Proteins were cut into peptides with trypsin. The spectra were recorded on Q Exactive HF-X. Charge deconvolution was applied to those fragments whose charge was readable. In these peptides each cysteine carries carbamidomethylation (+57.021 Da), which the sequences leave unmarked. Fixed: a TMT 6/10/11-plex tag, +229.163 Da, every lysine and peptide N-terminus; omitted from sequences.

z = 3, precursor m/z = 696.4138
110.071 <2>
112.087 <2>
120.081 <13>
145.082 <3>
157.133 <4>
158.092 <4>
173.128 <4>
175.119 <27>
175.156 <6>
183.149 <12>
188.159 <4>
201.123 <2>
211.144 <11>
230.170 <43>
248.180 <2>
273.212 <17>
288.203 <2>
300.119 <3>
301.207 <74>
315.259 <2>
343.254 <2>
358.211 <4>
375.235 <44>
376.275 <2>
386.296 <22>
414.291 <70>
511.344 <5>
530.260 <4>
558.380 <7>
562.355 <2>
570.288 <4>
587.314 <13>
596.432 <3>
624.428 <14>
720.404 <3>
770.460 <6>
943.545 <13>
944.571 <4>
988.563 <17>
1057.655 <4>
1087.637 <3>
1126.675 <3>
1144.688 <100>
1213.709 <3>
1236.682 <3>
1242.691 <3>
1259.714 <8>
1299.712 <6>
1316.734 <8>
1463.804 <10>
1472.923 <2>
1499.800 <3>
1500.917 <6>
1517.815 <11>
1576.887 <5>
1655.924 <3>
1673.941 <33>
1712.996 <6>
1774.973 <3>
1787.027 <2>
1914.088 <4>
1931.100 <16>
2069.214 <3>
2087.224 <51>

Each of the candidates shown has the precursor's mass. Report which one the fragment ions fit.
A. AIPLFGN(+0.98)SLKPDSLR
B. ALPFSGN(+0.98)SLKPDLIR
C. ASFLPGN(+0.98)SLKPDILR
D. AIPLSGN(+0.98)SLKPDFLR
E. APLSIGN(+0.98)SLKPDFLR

Answer: A, AIPLFGN(+0.98)SLKPDSLR. Matched b and y ions stand at 20 for A, 8 for B, 4 for C, 10 for D and 6 for E.

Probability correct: 0.99
Fragment matches:
175.119 y1
288.203 y2
375.235 y3
587.314 y5
944.571 y6
1057.655 y7
1144.688 y8
1259.714 y9
1316.734 y10
1463.804 y11
1576.887 y12
1673.941 y13
1787.027 y14
301.207 b1
414.291 b2
511.344 b3
624.428 b4
943.545 b7
1500.917 b10
1712.996 b12
158.092 y1-NH3
358.211 y3-NH3
570.288 y5-NH3
1126.675 y8-H2O
1242.691 y9-NH3
1299.712 y10-NH3
1655.924 y13-H2O
273.212 a1
386.296 a2
596.432 a4
1472.923 a10
2087.224 prec
173.128 int(SL-CO)
183.149 int(IP-CO)
201.123 int(SL)
211.144 int(IP)
300.119 int(PDS)
530.260 int(PLFGN(+0.98))
558.380 int(SLK)
112.087 imm(R-NH3)
120.081 imm(F)
230.170 whole tag